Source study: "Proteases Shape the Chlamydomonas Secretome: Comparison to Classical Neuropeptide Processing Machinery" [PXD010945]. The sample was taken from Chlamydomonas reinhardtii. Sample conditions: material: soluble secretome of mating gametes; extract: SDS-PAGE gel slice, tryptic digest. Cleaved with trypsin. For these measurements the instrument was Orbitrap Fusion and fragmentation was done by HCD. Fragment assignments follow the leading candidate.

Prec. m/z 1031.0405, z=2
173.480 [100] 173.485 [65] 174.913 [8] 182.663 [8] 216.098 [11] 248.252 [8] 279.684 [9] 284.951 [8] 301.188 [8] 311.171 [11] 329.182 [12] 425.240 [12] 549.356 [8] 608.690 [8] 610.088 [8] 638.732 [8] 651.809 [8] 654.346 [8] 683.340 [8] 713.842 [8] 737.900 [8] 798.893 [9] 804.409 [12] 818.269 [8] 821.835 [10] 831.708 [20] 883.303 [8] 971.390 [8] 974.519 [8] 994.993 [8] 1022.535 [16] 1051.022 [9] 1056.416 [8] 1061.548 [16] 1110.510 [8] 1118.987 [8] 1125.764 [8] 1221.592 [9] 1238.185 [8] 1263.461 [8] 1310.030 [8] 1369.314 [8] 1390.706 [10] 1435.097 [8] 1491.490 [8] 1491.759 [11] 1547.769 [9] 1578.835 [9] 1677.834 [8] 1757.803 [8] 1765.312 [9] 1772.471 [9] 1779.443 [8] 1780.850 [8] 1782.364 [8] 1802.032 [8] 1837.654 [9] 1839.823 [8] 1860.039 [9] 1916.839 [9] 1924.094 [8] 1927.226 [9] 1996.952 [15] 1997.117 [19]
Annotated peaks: 216.098 -> b2; 301.188 -> a3; 311.171 -> b3-H2O; 329.182 -> b3; 425.240 -> b4-NH3; 654.346 -> b6-NH3; 804.409 -> y8; 974.519 -> y10; 1022.535 -> parent-NH3^2+; 1061.548 -> y11; 1390.706 -> y14; 1491.759 -> y15
First choice: QSILQTTDISGLGSLEEAAK, probability 90%
Calculated monoisotopic mass: 2060.0637 Da | Species: Chlamydomonas reinhardtii